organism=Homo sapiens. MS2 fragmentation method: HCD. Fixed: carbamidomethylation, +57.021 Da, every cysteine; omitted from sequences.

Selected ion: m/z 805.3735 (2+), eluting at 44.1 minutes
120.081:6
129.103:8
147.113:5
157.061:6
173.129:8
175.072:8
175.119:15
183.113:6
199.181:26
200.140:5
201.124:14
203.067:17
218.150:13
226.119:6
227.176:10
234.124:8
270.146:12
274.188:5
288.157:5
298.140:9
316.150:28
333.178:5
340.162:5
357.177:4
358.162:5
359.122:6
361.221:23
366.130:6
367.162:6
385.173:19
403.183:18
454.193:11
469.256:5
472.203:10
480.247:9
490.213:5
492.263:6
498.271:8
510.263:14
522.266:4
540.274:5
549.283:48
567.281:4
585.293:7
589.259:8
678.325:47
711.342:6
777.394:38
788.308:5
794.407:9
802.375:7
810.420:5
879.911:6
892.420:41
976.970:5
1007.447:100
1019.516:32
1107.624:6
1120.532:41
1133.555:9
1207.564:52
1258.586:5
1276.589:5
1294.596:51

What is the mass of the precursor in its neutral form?
From (m/z − 1.00728) × 2 we get 1608.732 Da.

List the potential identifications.
SDLSSLDDVEGMSVR [secure, 99%]

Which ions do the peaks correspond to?
1007.45 -> y(9); 1207.56 -> y(11); 1294.60 -> y(12); 549.28 -> y(5); 678.33 -> y(6); 1120.53 -> y(10); 892.42 -> y(8); 777.39 -> y(7); 316.15 -> b(3); 361.22 -> y(3); 385.17 -> b(4)-18; 403.18 -> b(4); 203.07 -> b(2); 175.12 -> y(1); 201.12 -> int LS; 472.20 -> b(5)-18; 298.14 -> b(3)-18; 173.13 -> int LS-28; 175.07 -> a(2); 585.29 -> b(6)-18; 183.11 -> int LS-18; 492.26 -> y(4); 288.16 -> a(3); 490.21 -> b(5); 274.19 -> y(2); 1276.59 -> y(12)-18